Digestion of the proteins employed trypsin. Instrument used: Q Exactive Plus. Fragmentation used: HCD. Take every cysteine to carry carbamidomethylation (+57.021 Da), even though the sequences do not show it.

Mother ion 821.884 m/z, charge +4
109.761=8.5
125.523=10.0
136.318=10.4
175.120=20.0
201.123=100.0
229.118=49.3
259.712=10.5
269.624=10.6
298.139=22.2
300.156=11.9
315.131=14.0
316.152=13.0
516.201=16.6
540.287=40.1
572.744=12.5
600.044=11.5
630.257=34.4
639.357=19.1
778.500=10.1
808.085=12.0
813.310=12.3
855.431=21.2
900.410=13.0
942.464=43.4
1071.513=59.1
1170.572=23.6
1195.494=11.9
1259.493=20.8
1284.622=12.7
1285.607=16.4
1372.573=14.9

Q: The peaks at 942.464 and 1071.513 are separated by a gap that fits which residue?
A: A difference of 129.049 is observed; it matches glutamate (E), residue mass 129.043.

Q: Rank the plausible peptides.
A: DLAM(ox)M(ox)IHDQGDLIDSIEANVESSEVHVER [99%]

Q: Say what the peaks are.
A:
  175.120 y1
  201.123 a2
  229.118 b2
  298.139 int(IDS-H2O)
  300.156 b3
  315.131 int(EAN)
  316.152 int(IDS)
  540.287 y4
  572.744 b10++
  630.257 b11++
  639.357 y5
  855.431 y7
  900.410 y16++
  942.464 y8
  1071.513 y9
  1170.572 y10
  1259.493 b11
  1284.622 y11
  1372.573 b12

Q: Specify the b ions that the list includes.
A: b2, b3, b10, b11 and b12.

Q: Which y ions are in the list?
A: y1, y4, y5, y7, y8, y9, y10, y11 and y16.